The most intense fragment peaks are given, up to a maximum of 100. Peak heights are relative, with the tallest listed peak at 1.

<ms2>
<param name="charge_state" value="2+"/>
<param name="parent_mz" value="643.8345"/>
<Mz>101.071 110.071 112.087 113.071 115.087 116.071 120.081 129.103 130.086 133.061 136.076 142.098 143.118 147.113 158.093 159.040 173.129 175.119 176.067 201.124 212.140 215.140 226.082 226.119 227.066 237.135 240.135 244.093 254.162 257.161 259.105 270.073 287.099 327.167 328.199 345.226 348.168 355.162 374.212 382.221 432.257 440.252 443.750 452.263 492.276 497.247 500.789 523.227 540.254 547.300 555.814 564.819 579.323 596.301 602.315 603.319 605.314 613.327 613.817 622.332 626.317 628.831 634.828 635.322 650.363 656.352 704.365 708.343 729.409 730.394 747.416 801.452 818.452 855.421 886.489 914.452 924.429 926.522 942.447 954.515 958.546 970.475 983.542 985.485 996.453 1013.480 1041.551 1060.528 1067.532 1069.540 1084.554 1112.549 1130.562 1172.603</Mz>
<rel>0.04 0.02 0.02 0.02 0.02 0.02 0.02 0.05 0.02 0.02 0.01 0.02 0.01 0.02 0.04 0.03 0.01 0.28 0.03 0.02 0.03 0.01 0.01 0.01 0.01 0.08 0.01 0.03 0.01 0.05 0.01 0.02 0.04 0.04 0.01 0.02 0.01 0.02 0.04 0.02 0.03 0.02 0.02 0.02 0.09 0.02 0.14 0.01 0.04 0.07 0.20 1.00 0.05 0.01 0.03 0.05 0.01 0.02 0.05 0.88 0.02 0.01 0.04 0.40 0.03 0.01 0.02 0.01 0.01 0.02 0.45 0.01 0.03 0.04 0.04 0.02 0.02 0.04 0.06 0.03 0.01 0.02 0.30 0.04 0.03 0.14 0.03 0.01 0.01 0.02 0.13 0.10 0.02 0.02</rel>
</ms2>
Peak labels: -
Suggested sequence: no peptide assigned

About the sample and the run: The biological material was derived from Borreliella burgdorferi. The sample: run type: fraction series; strain: B31-5A4; extract: total proteome, high pH reversed-phase fractionation; fraction: fraction 14.